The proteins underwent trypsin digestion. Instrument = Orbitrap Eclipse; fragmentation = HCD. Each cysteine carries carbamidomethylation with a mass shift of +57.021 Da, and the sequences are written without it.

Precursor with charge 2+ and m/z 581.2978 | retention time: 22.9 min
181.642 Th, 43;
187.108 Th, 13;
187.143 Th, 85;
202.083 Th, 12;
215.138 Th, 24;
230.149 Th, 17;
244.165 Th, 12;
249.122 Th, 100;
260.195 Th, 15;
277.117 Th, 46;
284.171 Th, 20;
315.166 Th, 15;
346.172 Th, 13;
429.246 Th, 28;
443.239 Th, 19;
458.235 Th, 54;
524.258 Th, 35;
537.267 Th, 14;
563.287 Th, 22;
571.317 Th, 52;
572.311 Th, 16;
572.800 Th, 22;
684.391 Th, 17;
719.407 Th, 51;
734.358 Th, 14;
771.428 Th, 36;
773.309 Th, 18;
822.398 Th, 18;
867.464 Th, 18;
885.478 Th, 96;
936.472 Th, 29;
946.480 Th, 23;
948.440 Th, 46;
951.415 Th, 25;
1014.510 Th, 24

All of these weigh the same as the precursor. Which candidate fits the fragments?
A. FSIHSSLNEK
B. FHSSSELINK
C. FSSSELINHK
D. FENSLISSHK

D: FENSLISSHK.

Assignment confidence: 99%
Interpreted peaks: a2+ (249.12), y8+ (885.48), y4+ (458.24), y5+ (571.32), b2+ (277.12), y7+ (771.43), y9+ (1014.51), y2+ (284.17), y8++ (443.24), y8-H2O+ (867.46), y6+ (684.39), internal-NSL (315.17), internal-NS (202.08)